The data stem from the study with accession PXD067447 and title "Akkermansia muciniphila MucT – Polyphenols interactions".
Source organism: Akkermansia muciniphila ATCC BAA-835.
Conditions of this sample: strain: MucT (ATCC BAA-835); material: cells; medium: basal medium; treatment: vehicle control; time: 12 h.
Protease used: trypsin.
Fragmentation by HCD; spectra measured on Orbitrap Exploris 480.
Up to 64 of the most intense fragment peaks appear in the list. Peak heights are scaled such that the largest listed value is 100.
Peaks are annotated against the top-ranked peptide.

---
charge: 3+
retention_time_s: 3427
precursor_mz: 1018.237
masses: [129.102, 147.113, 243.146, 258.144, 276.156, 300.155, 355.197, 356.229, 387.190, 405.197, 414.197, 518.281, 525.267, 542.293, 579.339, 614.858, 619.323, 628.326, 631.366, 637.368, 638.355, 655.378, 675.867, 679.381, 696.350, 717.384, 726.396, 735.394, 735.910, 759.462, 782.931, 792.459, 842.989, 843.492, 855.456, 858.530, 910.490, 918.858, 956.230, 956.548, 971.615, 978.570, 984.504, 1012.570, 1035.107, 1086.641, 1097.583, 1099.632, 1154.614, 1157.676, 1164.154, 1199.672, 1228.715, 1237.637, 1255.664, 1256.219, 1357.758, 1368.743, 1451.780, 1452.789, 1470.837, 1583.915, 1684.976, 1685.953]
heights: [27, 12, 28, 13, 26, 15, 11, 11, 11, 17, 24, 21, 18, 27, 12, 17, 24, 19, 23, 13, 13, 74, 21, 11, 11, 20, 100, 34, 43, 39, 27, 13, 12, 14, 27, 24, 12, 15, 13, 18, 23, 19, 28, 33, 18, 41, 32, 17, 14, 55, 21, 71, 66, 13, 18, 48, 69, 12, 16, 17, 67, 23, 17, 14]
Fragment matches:
  726.396 b14-H2O²⁺
  655.378 b6
  1199.672 y22²⁺
  1357.758 y12
  1470.837 y13
  1228.715 y11
  1157.676 y10
  1256.219 y23²⁺
  1086.641 y9
  759.462 y6
  735.394 b14²⁺
  1012.570 precursor-NH3³⁺
  1097.583 b10
  984.504 b9
  243.146 NK internal
  782.931 b15-H2O²⁺
  855.456 b8
  129.102 y1-H2O
  542.293 b5
  276.156 y2
  414.197 b4
  619.323 b12-H2O²⁺
  858.530 y7
  971.615 y8
  1583.915 y14
  631.366 y5
  518.281 y4
  675.867 b13-H2O²⁺
  1164.154 y21²⁺
  978.570 y18²⁺
  628.326 b12²⁺
  1255.664 b12
  525.267 b5-NH3
  1035.107 y19²⁺
  1684.976 y15
  1099.632 y20²⁺
  614.858 y11²⁺
  405.197 y3
  1452.789 b14-H2O iso1
  1451.780 b14-H2O
  300.155 b3
  843.492 y15²⁺ iso1
  1154.614 b11
  638.355 b6-NH3
  792.459 y14²⁺
  258.144 y2-H2O
  637.368 b6-H2O
  1237.637 b12-H2O
  842.989 y15²⁺
  147.113 y1
  579.339 y10²⁺
  1368.743 b13
  679.381 y12²⁺
  355.197 b7-NH3²⁺
  387.190 y3-H2O
  356.229 INK internal
Plausible peptides:
#1 ADINKIAEELGTLTILEAADLVKLLEEK [99%]
Elemental formula: C136H234N32O46
Explained intensity: 91%
Bond coverage: 25 of 27
From protein: Large ribosomal subunit protein bL12 (rplL, B2UQY3)
Position in protein: 2-29
Species: Akkermansia muciniphila